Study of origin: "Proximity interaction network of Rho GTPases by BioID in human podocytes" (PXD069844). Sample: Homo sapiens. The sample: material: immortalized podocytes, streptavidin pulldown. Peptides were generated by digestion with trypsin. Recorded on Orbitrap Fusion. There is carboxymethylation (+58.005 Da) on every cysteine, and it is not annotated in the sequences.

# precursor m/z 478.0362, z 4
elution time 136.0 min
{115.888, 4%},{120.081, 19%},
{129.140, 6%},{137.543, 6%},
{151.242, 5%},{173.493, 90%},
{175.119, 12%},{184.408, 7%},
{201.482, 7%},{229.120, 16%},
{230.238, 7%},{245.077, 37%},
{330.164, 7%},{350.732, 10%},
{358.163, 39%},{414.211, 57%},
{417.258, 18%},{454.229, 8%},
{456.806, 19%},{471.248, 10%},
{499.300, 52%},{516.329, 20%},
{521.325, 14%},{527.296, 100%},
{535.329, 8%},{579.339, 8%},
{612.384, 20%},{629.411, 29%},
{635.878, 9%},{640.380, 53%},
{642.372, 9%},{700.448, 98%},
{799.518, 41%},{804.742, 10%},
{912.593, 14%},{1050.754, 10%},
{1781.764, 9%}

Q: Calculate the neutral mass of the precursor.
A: It is 1908.116 Da, since (m/z − 1.00728) × 4 gives that value.

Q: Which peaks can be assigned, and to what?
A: 527.296 (b4) | 700.448 (y6) | 414.211 (b3) | 640.380 (b5) | 499.300 (y4-NH3) | 799.518 (y7) | 358.163 (int(LDE)) | 245.077 (int(DE)) | 629.411 (y5) | 612.384 (y5-NH3) | 516.329 (y4) | 456.806 (y8^2+) | 417.258 (y3) | 229.120 (int(LD)) | 521.325 (y9^2+) | 912.593 (y8) | 175.119 (y1) | 350.732 (y6^2+) | 471.248 (int(LLDE))

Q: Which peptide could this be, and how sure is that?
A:
1) REQLLLDELVALVNKR (prob. 0.99)

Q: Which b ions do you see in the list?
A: b3, b4 and b5.

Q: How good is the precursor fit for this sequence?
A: The theoretical m/z is 478.0362, which gives an error of 0.0 ppm.

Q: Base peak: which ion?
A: m/z 527.296 represents b4, namely the first 4 residues (REQL), charge 1+.